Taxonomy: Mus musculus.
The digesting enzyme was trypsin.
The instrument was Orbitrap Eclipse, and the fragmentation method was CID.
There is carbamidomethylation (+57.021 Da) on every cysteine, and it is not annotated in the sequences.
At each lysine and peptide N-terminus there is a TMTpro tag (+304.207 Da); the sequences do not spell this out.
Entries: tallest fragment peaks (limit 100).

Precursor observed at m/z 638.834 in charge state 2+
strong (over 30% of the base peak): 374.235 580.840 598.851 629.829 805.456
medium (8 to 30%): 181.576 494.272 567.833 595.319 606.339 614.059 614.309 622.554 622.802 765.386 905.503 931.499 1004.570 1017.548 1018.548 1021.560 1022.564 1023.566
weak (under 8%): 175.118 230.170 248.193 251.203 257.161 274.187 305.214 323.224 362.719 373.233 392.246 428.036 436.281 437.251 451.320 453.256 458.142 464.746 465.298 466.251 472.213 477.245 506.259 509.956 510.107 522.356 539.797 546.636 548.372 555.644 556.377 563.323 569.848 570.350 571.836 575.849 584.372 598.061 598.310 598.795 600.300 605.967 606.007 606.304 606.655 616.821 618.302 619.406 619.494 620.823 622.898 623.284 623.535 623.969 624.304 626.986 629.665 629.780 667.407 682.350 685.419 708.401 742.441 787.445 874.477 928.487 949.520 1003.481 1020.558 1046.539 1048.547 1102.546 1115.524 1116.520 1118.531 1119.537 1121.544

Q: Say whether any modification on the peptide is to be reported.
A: Yes. To report: phosphorylation on S1.

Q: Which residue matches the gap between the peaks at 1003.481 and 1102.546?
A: A residue mass of 99.068, that of valine (V), matches the observed gap of 99.065.

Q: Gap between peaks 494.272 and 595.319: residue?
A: That is a gap of 101.047, so it matches threonine (T) (residue mass 101.048).

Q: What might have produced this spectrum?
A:
  S(+79.97)PLTGYVR (0.99)

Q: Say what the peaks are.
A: {"y1": 175.118, "y2": 274.187, "y3": 437.251, "y4": 494.272, "y5": 595.319, "y6": 708.401, "y7": 805.456, "b1": 472.213, "b3": 682.350, "b6": 1003.481, "b7": 1102.546, "y2-NH3": 257.161, "y4-NH3": 477.245, "y7-H2O": 787.445, "b3-H3PO4": 584.372, "b4-H3PO4": 685.419, "b4-H2O": 765.386, "b5-H3PO4": 742.441, "b6-H3PO4": 905.503, "b7-H3PO4": 1004.570, "prec-H2O++": 629.829, "cleaved tag": 305.214}

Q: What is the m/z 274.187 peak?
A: m/z 274.187 is due to y2, that is, the last 2 residues (VR), charge 1+.

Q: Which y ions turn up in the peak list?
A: y1, y2, y3, y4, y5, y6 and y7.

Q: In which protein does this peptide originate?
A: High mobility group protein 20A (Hmg20a, Q9DC33), residues 104 to 111.

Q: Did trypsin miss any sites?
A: No missed sites.